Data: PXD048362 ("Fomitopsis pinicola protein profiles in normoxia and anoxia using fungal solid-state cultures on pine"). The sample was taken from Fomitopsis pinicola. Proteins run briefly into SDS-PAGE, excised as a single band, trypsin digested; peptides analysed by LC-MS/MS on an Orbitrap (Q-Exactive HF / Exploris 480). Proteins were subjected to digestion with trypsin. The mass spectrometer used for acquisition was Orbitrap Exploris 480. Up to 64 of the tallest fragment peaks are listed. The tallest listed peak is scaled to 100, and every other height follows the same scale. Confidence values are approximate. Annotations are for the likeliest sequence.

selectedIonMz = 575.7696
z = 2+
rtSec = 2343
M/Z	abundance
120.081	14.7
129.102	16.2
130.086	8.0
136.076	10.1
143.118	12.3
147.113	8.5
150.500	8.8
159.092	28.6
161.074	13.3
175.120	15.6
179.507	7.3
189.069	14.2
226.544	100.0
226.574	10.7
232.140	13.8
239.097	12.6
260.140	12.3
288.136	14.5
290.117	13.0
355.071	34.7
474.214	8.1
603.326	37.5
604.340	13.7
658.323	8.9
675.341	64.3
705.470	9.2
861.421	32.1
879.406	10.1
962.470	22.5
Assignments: 175.12 is y1; 232.14 is y2; 675.34 is y6; 861.42 is y7; 962.47 is y8; 189.07 is b2; 290.12 is b3; 658.32 is y6-NH3; 161.07 is a2; 159.09 is imm(W)
Proposed peptide: GMTWVNTEGR
Match confidence: 99%
Mods: none
Formula: C48H75N15O16S
Cleavages seen: 5 of 9
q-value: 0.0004
Precursor neutral mass: 1149.525 Da
Residues whose order the peaks leave open: G1-M2, V5-E8